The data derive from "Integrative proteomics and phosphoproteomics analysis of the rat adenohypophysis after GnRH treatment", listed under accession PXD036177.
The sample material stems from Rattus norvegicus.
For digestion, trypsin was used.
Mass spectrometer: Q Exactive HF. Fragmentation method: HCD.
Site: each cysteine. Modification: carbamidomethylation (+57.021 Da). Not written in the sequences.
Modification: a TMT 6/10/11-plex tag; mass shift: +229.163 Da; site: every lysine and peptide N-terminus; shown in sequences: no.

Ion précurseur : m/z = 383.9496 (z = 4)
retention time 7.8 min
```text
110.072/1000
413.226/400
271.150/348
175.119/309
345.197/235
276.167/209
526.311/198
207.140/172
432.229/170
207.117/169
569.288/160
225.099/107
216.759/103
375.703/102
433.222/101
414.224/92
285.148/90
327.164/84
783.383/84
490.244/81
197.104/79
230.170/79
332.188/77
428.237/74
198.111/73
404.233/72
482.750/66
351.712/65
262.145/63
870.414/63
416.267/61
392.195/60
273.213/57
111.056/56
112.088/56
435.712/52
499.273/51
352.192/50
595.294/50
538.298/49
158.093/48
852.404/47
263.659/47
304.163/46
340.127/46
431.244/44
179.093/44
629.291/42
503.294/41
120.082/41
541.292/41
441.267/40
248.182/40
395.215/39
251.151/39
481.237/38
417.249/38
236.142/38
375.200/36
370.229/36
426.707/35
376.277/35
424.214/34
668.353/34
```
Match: DSHVDSHLHTR [0.99]
Monoisotopic mass: 1531.7694 Da; Cleavages seen: 10 of 10; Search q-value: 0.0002; From protein: Aminomethyltransferase (Amt, Q5XI85); Location: 63-73
Peaks accounted for:
- Imm-H, 110.072
- Imm-R-NH3, 112.088
- y1-NH3, 158.093
- y1, 175.119
- SH-CO internal, 197.104
- y3-H2O²⁺, 198.111
- y3²⁺, 207.117
- SH internal, 225.099
- tag ion, 230.170
- HL internal, 251.151
- y4²⁺, 263.659
- y2, 276.167
- b3²⁺, 285.148
- y5²⁺, 332.188
- DSH internal, 340.127
- b1, 345.197
- y6²⁺, 375.703
- b5²⁺, 392.195
- y3-H2O, 395.215
- a2, 404.233
- y3, 413.226
- y7-H2O²⁺, 424.214
- b6-H2O²⁺, 426.707
- b2, 432.229
- y7²⁺, 433.222
- b6²⁺, 435.712
- y8²⁺, 482.750
- y4, 526.311
- a3, 541.292
- b3, 569.288
- b4, 668.353
- b5, 783.383
- b6-H2O, 852.404
- b6, 870.414